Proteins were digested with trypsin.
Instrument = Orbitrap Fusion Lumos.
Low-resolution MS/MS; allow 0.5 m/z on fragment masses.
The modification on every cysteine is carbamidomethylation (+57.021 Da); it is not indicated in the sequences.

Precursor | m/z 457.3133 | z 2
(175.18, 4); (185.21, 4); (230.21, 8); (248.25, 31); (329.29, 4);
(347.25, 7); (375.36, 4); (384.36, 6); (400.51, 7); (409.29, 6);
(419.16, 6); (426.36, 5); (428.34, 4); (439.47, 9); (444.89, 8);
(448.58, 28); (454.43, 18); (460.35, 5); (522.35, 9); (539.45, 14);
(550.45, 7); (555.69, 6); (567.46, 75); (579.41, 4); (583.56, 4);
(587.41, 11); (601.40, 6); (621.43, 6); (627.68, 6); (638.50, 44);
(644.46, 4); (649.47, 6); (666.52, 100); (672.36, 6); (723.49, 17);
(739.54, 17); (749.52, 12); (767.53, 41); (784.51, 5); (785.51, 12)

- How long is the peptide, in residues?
  It has 8 residues.

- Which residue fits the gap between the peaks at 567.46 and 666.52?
  The residue matching the gap of 99.06 is valine (V), residue mass 99.07.

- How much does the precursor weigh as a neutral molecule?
  912.612 Da, calculated as (m/z − 1.00728) × 2.

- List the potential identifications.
    RIALLVTK | firm

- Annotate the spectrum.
  y2-H2O (230.21); y2 (248.25); y3-H2O (329.29); y3 (347.25); a4 (426.36); precursor-H2O^2 (448.58); b4 (454.43); y4 (460.35); a5 (539.45); b5-NH3 (550.45); b5 (567.46); a6 (638.50); y6 (644.46); b6-NH3 (649.47); b6 (666.52); y7-H2O or a7 (739.54); b7-H2O (749.52); b7 (767.53)